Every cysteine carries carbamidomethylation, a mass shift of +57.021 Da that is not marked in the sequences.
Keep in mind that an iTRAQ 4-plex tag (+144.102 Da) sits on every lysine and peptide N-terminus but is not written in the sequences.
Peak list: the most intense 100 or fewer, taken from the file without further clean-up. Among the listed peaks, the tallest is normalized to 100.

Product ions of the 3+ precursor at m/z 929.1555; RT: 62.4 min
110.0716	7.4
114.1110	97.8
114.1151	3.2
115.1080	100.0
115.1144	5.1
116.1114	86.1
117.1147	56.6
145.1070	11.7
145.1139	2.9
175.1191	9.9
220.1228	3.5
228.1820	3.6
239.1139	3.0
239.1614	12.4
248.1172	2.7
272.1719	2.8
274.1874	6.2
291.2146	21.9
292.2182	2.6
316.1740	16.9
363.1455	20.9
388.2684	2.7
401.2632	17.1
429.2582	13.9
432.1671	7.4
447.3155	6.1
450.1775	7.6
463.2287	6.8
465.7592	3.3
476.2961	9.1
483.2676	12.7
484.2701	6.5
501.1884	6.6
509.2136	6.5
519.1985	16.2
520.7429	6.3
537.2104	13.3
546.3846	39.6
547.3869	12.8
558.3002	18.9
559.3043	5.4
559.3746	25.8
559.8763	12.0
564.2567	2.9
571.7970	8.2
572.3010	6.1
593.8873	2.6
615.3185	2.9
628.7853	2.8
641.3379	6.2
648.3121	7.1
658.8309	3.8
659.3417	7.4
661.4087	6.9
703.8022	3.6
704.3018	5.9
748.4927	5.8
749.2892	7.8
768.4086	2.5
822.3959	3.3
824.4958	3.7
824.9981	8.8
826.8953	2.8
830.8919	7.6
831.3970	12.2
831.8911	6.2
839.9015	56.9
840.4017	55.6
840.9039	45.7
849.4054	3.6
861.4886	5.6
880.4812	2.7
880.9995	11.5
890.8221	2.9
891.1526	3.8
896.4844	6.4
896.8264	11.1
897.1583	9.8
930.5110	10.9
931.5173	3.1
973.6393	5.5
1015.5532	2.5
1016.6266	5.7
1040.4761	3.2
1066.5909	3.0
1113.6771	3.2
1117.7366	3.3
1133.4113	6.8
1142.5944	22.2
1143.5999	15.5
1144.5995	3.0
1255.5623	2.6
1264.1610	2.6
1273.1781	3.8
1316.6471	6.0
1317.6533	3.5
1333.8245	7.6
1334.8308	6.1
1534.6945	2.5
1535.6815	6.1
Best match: GNLETHEDSQVFS(ph)PKKGQK
Match confidence: 99%
Precursor error: +5.5 ppm
Explained intensity: 50%
Cleavages seen: 12 of 18
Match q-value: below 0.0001
Species: Mus musculus
Neutral mass: 2784.445 Da
Residues the ladder does not order: G1-N2, H6-E7, V11-S13, P14-K15, G17-Q18
Assigned peaks: 110.0716 is Imm-H, 114.1110 is tag reporter, 114.1151 is tag reporter, 115.1080 is tag reporter, 115.1144 is tag reporter, 116.1114 is tag reporter, 117.1147 is tag reporter, 274.1874 is y1-NH3, 291.2146 is y1, 292.2182 is y1 M+1, 316.1740 is b2, 401.2632 is a3, 429.2582 is b3, 463.2287 is b7^2+, 476.2961 is y3, 520.7429 is b8^2+, 558.3002 is b4, 559.3043 is b4 M+1, 559.3746 is y6^2+, 559.8763 is y6^2+ M+1, 564.2567 is b9^2+, 593.8873 is y7-H3PO4^2+, 641.3379 is b5-H2O, 659.3417 is b5, 748.4927 is y4, 824.4958 is y11-H3PO4^2+, 896.4844 is precursor-H3PO4^3+, 896.8264 is precursor-H3PO4^3+ M+1, 897.1583 is precursor-H3PO4^3+ M+2, 1040.4761 is b8, 1117.7366 is y6, 1255.5623 is b10, 1333.8245 is y8-H3PO4, 1334.8308 is y8-H3PO4 M+1

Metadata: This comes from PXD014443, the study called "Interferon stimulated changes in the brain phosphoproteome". In terms of species, the sample is from Mus musculus. Proteolytic enzyme: trypsin. The instrument in this experiment was Q Exactive.